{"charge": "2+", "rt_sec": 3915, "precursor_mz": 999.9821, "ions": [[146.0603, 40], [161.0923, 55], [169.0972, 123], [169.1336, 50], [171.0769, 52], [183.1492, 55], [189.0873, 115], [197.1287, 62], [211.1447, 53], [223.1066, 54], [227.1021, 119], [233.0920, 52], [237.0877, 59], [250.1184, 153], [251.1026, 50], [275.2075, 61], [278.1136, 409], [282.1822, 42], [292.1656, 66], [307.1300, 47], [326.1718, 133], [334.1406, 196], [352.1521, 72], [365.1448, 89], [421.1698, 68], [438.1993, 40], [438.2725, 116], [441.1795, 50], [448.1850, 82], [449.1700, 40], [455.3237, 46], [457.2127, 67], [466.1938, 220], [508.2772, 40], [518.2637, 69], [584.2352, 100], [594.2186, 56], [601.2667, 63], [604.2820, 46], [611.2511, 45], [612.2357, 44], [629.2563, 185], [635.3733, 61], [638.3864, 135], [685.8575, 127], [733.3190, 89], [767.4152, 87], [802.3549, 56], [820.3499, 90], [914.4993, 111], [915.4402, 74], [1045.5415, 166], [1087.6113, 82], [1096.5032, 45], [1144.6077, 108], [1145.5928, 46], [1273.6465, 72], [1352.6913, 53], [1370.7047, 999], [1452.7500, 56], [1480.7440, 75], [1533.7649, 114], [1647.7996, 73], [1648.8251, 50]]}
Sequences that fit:
- TSYNYPEVMFESIYKK - 0.99
Mods: none; Molecular formula: C93H135N19O28S; Explained intensity: 74%; Cleavages seen: 11 of 15; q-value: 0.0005; Stretches of unproven order: T1-S2, F10-E11, S12-I13
Marked peaks: 1370.7047 -> y11, 278.1136 -> internal YN, 466.1938 -> b4, 334.1406 -> b3-H2O, 629.2563 -> b5, 1045.5415 -> y8, 250.1184 -> internal YN-CO, 638.3864 -> y5, 326.1718 -> internal PEV, 685.8575 -> y11++, 227.1021 -> internal PE, 438.2725 -> y3, 189.0873 -> b2, 1533.7649 -> y12, 914.4993 -> y7, 1144.6077 -> y9, 733.3190 -> internal PEVMFE, 365.1448 -> internal SYN, 448.1850 -> b4-H2O, 1647.7996 -> y13, 352.1521 -> b3, 1273.6465 -> y10, 457.2127 -> internal PEVM, 292.1656 -> internal YK, 601.2667 -> a5, 275.2075 -> y2, 161.0923 -> a2, 223.1066 -> internal SY-CO, 1352.6913 -> y11-H2O, 171.0769 -> b2-H2O, 233.0920 -> internal SY-H2O, 251.1026 -> internal SY, 441.1795 -> internal YNY, 604.2820 -> internal PEVMF, 611.2511 -> b5-H2O, 612.2357 -> b5-NH3, 438.1993 -> a4, 449.1700 -> b4-NH3

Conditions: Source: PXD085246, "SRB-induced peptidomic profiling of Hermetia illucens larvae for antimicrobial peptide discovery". Organism: Hermetia illucens. Experimental condition: material: whole larvae; time: fifth-instar larvae, 24 h after challenge; treatment: untreated control; extract: 8 M urea lysate, ultrafiltration filtrate (peptides). Digestion enzyme: none used. The mass spectrometer used was Q Exactive HF-X, with HCD as the fragmentation method.